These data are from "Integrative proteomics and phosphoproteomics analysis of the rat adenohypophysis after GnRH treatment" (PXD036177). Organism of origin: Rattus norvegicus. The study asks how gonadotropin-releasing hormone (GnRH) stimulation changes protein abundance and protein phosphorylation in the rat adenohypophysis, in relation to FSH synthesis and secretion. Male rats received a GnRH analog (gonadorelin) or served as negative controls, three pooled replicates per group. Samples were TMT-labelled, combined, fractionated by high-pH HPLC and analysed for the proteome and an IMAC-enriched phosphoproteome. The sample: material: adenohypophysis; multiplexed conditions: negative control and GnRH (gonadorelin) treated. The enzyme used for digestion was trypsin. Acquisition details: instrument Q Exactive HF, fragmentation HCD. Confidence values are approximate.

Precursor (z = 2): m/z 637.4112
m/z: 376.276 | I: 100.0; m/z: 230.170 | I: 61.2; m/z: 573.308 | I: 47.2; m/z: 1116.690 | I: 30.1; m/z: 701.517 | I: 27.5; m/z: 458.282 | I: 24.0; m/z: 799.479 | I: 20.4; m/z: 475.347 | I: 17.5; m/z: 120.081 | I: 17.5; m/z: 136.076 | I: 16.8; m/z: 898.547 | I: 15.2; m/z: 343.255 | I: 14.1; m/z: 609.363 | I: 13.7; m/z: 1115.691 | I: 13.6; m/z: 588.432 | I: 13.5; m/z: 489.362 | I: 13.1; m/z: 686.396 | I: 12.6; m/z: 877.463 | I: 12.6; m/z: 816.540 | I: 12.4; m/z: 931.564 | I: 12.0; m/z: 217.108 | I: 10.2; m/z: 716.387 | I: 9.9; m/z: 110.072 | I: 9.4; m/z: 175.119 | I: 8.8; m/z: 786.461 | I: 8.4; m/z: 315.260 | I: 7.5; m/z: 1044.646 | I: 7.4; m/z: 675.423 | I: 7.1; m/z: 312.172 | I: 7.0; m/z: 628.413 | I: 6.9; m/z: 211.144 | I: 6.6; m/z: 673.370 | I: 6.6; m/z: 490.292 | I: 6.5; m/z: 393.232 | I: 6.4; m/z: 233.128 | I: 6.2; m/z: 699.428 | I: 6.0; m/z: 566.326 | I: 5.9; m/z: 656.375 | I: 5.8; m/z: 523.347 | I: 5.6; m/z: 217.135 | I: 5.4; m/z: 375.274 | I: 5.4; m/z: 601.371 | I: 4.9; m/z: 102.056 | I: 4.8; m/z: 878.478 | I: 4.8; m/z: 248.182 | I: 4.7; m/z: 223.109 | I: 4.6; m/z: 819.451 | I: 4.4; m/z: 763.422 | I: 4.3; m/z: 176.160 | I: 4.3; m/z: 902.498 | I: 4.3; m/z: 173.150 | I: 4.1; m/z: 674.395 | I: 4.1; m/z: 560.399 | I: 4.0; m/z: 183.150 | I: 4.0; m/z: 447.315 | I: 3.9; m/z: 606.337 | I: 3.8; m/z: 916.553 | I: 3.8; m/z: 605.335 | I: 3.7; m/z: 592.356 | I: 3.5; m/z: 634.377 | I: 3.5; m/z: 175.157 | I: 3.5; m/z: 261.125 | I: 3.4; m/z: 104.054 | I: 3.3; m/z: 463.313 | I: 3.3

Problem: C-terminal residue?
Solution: Lysine (K).

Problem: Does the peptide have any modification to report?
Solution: Yes, it carries a TMT 6/10/11-plex tag on the N-terminus, deamidation on N2 and a TMT 6/10/11-plex tag on K7.

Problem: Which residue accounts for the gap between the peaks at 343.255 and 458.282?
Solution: Here the gap is 115.027, a match for asparagine (N) with deamidation with its residue mass of 115.027.

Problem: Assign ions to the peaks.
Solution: {"y1 +K[+229.1629]": 376.276, "y2 +V": 475.347, "y3 +L": 588.432, "y4 +L": 701.517, "y5 +D": 816.540, "y6 +N[+0.9840]": 931.564, "b1 +[+229.1629]-L": 343.255, "b2 +N[+0.9840]": 458.282, "b3 +D": 573.308, "b4 +L": 686.396, "b5 +L": 799.479, "b6 +V": 898.547, "a1": 315.260, "prec-H2O²⁺": 628.413, "whole tag": 230.170}

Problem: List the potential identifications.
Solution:
#1 [+229.1629]-LN[+0.9840]DLLVK[+229.1629] - strong

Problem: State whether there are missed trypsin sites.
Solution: Count: 0.

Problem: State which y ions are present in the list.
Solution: y1, y2, y3, y4, y5 and y6.